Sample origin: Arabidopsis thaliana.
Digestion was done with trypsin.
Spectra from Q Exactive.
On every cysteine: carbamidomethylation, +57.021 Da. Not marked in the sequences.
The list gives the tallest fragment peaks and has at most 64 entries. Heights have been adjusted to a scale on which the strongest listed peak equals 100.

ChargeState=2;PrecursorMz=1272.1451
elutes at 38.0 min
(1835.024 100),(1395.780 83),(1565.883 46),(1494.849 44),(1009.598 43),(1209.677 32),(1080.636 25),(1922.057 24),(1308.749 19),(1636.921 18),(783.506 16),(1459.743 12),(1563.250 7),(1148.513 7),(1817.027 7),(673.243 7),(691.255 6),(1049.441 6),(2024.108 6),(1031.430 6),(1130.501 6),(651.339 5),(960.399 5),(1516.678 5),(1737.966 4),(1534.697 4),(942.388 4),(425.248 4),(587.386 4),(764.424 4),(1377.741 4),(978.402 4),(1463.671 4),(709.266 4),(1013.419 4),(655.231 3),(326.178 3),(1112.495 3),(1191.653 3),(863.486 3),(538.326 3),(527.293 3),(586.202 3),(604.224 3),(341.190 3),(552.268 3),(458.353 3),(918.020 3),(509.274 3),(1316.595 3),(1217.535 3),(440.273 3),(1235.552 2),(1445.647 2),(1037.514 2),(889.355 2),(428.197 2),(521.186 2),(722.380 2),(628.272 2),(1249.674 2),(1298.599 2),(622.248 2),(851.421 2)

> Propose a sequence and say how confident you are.
SSDSGSTSPTAAVSVEAPEPVEVIVK
Match confidence: 99%

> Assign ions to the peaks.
{"b6+": 521.186, "internal-PVEVI": 538.326, "internal-PEPVE": 552.268, "b7-H2O+": 604.224, "internal-PEPVEV": 651.339, "b8-H2O+": 691.255, "b8+": 709.266, "y7+": 783.506, "b10-H2O+": 889.355, "y18++": 918.020, "b11-H2O+": 960.399, "b11+": 978.402, "y9+": 1009.598, "b12-H2O+": 1031.430, "b12+": 1049.441, "y10+": 1080.636, "b13-H2O+": 1130.501, "b13+": 1148.513, "y11+": 1209.677, "b14-H2O+": 1217.535, "b14+": 1235.552, "y12+": 1308.749, "b15-H2O+": 1316.595, "y13+": 1395.780, "b16-H2O+": 1445.647, "b16+": 1463.671, "y14+": 1494.849, "b17-H2O+": 1516.678, "b17+": 1534.697, "y15+": 1565.883, "y16+": 1636.921, "y17+": 1737.966, "y18-H2O+": 1817.027, "y18+": 1835.024, "y19+": 1922.057}